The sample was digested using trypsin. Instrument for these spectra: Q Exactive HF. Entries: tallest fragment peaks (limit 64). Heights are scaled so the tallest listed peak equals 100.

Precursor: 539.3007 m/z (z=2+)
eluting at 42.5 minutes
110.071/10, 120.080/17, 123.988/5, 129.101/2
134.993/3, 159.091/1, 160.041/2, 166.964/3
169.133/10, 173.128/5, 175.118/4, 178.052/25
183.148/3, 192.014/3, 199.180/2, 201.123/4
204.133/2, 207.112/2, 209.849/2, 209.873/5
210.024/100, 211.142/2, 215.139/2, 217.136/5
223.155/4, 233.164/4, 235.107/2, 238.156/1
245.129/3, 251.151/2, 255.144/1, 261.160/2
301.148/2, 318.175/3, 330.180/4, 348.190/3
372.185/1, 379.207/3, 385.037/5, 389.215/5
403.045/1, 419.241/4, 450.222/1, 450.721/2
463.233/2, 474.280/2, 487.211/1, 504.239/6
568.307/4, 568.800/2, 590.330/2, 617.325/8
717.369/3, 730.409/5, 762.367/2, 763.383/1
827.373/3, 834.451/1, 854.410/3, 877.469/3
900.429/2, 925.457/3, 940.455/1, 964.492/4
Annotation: 120.08 -> imm(F), 129.10 -> y1-H2O, 173.13 -> a2, 201.12 -> b2, 204.13 -> y2, 301.15 -> y3-NH3, 318.18 -> y3, 330.18 -> b3-H2O, 348.19 -> b3, 372.19 -> y4-NH3, 389.22 -> y4, 487.21 -> y5-NH3, 504.24 -> y5, 617.33 -> y6, 730.41 -> y7, 877.47 -> y8, 964.49 -> y9
Best hit: ISFLIDANGK - 0.99
PTMs: none | Elemental formula: C49H80N12O15 | Matched intensity: 22% | Cleavages seen: 8 of 9 | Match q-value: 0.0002 | Stretches of unproven order: G9-K10